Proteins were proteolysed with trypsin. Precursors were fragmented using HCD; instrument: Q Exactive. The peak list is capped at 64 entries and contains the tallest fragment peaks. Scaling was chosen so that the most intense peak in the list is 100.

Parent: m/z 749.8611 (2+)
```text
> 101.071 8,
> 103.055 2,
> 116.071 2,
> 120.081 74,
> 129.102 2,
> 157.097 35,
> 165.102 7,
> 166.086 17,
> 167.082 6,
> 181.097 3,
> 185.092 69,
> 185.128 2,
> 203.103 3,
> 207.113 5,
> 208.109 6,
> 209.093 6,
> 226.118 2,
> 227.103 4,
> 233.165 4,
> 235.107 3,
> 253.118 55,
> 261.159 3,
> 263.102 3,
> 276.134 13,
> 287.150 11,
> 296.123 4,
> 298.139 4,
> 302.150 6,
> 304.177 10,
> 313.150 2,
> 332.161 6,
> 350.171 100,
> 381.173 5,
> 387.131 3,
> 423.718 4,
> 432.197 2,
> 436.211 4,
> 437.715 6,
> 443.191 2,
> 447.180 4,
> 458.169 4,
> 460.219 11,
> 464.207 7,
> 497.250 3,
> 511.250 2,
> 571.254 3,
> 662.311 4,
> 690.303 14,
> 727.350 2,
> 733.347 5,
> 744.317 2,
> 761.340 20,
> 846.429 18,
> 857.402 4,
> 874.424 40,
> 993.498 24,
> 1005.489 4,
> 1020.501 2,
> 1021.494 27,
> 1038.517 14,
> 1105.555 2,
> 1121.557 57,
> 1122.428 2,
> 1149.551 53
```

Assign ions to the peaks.
166.086 → y1 +F
253.118 → y2 +S
350.171 → y3 +P
304.177 → b2 +FR
464.207 → b3 +C(+57.02)
690.303 → b5 +PE
761.340 → b6 +A
381.173 → b6^2
874.424 → b7 +L
437.715 → b7^2
1021.494 → b8 +F
511.250 → b8^2
1149.551 → b9 +Q
235.107 → y2-18
332.161 → y3-18
460.219 → y4-18
287.150 → b2-17
447.180 → b3-17
744.317 → b6-17
857.402 → b7-17
436.211 → a3
662.311 → a5
733.347 → a6
846.429 → a7
993.498 → a8
1121.557 → a9
157.097 → internal PS-28
167.082 → internal PS-18
185.092 → internal PS
185.128 → internal AL
209.093 → internal PE-18
226.118 → internal QP
227.103 → internal PE
233.165 → internal LF-28
261.159 → internal LF
276.134 → internal FQ
298.139 → internal PEA
313.150 → internal QPS
387.131 → internal C(+57.02)PE
458.169 → internal C(+57.02)PEA
101.071 → Imm-Q
120.081 → Imm-F

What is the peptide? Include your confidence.
FRC(+57.02)PEALFQPSF 0.99

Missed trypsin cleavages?
1 (after R2).

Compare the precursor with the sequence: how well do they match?
The theoretical m/z is 749.8610, which gives an error of +0.1 ppm.